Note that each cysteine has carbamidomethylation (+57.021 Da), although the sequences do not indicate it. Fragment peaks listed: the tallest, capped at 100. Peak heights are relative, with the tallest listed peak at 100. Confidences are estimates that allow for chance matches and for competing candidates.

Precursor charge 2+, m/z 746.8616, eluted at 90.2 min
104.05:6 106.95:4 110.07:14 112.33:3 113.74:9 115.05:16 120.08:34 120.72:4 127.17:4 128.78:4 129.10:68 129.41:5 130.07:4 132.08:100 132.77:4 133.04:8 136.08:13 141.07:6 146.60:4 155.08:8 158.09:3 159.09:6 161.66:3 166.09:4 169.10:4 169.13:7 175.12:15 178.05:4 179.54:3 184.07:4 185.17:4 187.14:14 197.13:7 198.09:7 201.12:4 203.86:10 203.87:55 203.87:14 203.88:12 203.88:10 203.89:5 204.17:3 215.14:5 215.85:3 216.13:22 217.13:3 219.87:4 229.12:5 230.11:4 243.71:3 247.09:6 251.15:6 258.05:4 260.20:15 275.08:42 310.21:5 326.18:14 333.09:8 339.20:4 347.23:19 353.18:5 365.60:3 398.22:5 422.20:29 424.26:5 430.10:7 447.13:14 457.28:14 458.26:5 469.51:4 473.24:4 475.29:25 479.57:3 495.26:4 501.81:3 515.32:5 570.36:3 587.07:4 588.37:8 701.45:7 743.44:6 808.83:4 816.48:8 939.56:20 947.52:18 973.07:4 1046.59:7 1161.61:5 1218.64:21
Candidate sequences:
1. NCGDVMDLIQSKL, secure, 99%
Monoisotopic mass: 1491.7062 Da
Precursor error: +1.7 ppm
Cleavages seen: 10 of 12
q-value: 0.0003
From protein: Acyl carrier protein (acpP, A0A1Q9CVW7)
Location: 117-129
Observed mass: 1491.709 Da
Fragment annotation: 104.05 Imm-M, 133.04 Imm-C(cam), 247.09 a2, 258.05 b2-NH3, 260.20 y2, 275.08 b2, 333.09 CGD internal, 347.23 y3, 430.10 b4-NH3, 447.13 b4, 457.28 y4-H2O, 458.26 y4-NH3, 473.24 MDLI internal, 475.29 y4, 570.36 y5-H2O, 588.37 y5, 701.45 y6, 816.48 y7, 947.52 y8, 1046.59 y9, 1161.61 y10, 1218.64 y11

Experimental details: The proteins underwent trypsin digestion. Measured on Q Exactive.